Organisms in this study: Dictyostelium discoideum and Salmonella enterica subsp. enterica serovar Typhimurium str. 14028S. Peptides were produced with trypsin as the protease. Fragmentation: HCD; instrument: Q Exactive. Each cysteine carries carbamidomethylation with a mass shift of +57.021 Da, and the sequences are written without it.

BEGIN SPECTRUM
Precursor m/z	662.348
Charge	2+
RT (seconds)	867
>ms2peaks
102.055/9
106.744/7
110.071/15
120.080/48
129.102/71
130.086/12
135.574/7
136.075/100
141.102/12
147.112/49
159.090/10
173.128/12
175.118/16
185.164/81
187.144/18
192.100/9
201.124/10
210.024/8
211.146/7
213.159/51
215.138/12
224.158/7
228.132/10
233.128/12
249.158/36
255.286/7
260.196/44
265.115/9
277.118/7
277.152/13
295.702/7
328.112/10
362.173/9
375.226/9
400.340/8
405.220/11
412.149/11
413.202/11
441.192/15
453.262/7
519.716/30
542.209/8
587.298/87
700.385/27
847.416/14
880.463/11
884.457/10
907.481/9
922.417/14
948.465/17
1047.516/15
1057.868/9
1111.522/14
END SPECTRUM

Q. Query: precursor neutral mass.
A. The m/z less the proton mass (1.00728), all multiplied by 2, is 1322.681 Da.

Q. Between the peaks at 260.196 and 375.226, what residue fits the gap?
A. gap=115.030; residue=aspartate (D); residue mass=115.027

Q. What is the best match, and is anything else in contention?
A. VLYTM(+15.99)IPDDIK
Confidence: near certain, 99%

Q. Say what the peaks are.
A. y1-H2O = 129.102 | y1-NH3 = 130.086 | immonium Y = 136.075 | y1 = 147.112 | a2 = 185.164 | b2 = 213.159 | int. LY-CO = 249.158 | y2 = 260.196 | int. YT = 265.115 | int. LY = 277.152 | int. PDD = 328.112 | int. TM(+15.99)I = 362.173 | y3 = 375.226 | int. YTM(+15.99) = 412.149 | int. IPDD = 441.192 | y5 = 587.298 | y6 = 700.385 | y7 = 847.416 | y8 = 948.465 | y9 = 1111.522

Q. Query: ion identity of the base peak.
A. The identity of the m/z 136.075 peak is immonium Y: the immonium ion of tyrosine.

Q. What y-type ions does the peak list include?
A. y1, y2, y3, y5, y6, y7, y8 and y9.

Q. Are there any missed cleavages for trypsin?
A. There are none.